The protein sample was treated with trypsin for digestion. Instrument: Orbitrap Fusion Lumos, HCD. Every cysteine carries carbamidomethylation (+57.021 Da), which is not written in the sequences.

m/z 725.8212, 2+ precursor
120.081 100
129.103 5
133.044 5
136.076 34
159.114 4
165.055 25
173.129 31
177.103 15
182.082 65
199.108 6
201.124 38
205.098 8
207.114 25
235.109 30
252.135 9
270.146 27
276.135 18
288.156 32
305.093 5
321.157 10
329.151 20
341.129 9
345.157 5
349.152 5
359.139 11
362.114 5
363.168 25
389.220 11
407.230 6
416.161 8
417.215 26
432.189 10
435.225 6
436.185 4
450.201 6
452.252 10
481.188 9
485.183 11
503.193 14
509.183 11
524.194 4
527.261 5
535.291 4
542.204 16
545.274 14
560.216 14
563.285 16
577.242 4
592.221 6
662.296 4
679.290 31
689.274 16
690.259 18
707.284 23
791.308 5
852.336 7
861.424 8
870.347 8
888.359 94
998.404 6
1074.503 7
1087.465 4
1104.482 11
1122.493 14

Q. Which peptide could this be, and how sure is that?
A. SLSFQPTCGSGFY (secure, 99%)

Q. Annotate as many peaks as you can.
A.
m/z 120.081: immonium F
m/z 133.044: immonium C(cam)
m/z 136.076: immonium Y
m/z 173.129: a2
m/z 177.103: int(GF-CO)
m/z 182.082: y1
m/z 199.108: int(PT)
m/z 201.124: b2
m/z 205.098: int(GF)
m/z 207.114: int(SF-CO)
m/z 235.109: int(SF)
m/z 270.146: b3-H2O
m/z 276.135: int(FQ)
m/z 288.156: b3
m/z 305.093: int(CGS)
m/z 329.151: y2
m/z 341.129: int(PTC-H2O)
m/z 345.157: int(SFQ-H2O)
m/z 349.152: int(GSGF)
m/z 359.139: int(PTC)
m/z 362.114: int(CGSG)
m/z 363.168: int(SFQ)
m/z 407.230: a4
m/z 416.161: int(PTCG)
m/z 417.215: b4-H2O
m/z 435.225: b4
m/z 503.193: int(PTCGS)
m/z 535.291: a5
m/z 545.274: b5-H2O
m/z 560.216: int(PTCGSG)
m/z 563.285: b5
m/z 690.259: y6
m/z 791.308: y7
m/z 870.347: y8-H2O
m/z 888.359: y8
m/z 998.404: y9-H2O
m/z 1104.482: b11-H2O
m/z 1122.493: b11

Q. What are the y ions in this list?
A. y1, y2, y6, y7 and y8.

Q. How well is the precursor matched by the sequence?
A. The mass error is +3.0 ppm, as the calculated m/z is 725.8190.